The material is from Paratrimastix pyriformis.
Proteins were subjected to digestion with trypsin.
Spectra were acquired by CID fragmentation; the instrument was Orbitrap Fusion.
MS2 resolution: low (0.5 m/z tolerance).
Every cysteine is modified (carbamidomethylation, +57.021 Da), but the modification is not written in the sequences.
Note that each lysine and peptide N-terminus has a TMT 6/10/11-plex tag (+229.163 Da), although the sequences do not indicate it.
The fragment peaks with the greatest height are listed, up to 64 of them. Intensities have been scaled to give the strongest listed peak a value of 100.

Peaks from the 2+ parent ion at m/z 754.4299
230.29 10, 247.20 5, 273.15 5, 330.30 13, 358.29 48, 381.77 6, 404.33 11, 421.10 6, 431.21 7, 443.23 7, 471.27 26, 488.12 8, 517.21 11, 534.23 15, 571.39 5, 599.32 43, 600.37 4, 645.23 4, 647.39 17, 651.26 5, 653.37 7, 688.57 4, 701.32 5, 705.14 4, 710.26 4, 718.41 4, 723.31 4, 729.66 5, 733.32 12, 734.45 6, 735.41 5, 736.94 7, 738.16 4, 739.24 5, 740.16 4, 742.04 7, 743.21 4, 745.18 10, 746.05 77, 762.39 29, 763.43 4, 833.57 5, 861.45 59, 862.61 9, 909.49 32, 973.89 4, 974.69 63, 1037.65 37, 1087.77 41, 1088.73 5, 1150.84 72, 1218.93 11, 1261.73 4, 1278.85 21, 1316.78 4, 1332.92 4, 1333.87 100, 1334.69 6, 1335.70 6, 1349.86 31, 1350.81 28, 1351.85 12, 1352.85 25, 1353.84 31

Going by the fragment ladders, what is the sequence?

The precursor appears at m/z 754.4299 with charge 2+; its neutral mass is 1506.845 Da.

Beginning at water plus a proton (19.018), read the y ions from the C-terminus:
y(n) 421.10: +402.08 = unidentified residues
y(n) 534.23: +113.13 = L/I
y(n) 647.39: +113.16 = L/I
y(n) 909.49: +262.10 = perhaps D + F, or D + M(+15.99), or M + M, or V + Y (order unknown)
y(n) 1037.65: +128.16 = Q
y(n) 1150.84: +113.19 = L/I
End of the y ladder to MH+: 357.01 = Q with the terminal +229.16

The b series is read from the N-terminus and starts from a proton (1.007):
b1 358.29: +357.28 = Q with the terminal +229.16
b2 471.27: +112.98 = L/I
b3 599.32: +128.05 = Q
b4 762.39: +163.07 = Y
b5 861.45: +99.06 = V
b6 974.69: +113.24 = L/I
b7 1087.77: +113.08 = L/I
b8 1218.93: +131.16 = M
b9 1333.87: +114.94 = D
Last b ion to MH+ minus water: 155.97 = R

With a calculated mass of 1506.843 Da, QLQYVILMDR is the matched peptide. The mass differences alone cannot distinguish L from I.

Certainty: 99%
Annotated peaks:
* 421.10 = y3 +MDR
* 534.23 = y4 +L
* 647.39 = y5 +I
* 909.49 = y7 +YV
* 1037.65 = y8 +Q
* 1150.84 = y9 +L
* 358.29 = b1 +Q
* 471.27 = b2 +L
* 599.32 = b3 +Q
* 762.39 = b4 +Y
* 861.45 = b5 +V
* 974.69 = b6 +I
* 1087.77 = b7 +L
* 1218.93 = b8 +M
* 1333.87 = b9 +D
* 273.15 = y2-17
* 404.33 = y3-17
* 517.21 = y4-17
* 1316.78 = b9-17
* 330.30 = a1
* 443.23 = a2
* 571.39 = a3
* 833.57 = a5
* 600.37 = b3 isotope
* 763.43 = b4 isotope
* 862.61 = b5 isotope
* 1088.73 = b7 isotope
* 1334.69 = b9 isotope